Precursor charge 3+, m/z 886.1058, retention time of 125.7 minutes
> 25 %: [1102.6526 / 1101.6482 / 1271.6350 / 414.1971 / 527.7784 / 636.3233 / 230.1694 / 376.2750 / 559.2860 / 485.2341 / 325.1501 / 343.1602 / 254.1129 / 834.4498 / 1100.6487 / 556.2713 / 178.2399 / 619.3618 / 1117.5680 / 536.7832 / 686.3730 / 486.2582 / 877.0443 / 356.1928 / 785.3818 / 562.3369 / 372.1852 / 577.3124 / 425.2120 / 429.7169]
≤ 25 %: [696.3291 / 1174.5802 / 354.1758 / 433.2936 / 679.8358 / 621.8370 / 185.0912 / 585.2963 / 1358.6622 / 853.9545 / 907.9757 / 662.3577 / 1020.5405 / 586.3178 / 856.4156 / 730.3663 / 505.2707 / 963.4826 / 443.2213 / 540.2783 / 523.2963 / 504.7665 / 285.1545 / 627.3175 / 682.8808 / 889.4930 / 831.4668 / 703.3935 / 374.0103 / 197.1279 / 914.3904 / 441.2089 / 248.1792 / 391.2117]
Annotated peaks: 376.2750 is y1 +K[+229.1629], 562.3369 is y3 +GE, 619.3618 is y4 +G, 834.4498 is y7 +GSA, 963.4826 is y8 +E, 1117.5680 is y10 +PG, 559.2860 is y10++, 1174.5802 is y11 +G, 1271.6350 is y12 +P, 636.3233 is y12++, 1358.6622 is y13 +S, 679.8358 is y13++, 185.0912 is b2 +[+42.0106]-AA, 343.1602 is b4 +SA, 414.1971 is b5 +A, 485.2341 is b6 +A, 556.2713 is b7 +A, 785.3818 is b10 +SAA, 856.4156 is b11 +A, 627.3175 is y12-H2O++, 254.1129 is b3-H2O, 325.1501 is b4-H2O, 696.3291 is b9-H2O, 285.1545 is internal-AAAA, 230.1694 is tag ion
Assignment: [+42.0106]-AASAAAASAAAAAAASASPGPGEGSAGGEK[+229.1629]
Assignment confidence: very high
PTMs: acetylation on the N-terminus and a TMT 6/10/11-plex tag on K30
Error: +0.6 ppm
Bonds covered: 16 of 29
Protein: Tripartite motif containing 28 (TRIM28, A0ABI8AP92)
Location: 2-31
Organism: Felis catus
Precursor neutral mass: 2655.296 Da
Stretches of unproven order: A1-A2, S3-A4, S8-A10, A12-A17, P21-G22, G24-A26, G28-E29

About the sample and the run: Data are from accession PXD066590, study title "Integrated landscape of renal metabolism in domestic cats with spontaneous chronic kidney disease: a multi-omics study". Origin (species): Felis catus. For digestion, trypsin was used. Instrument used: Orbitrap Fusion Lumos.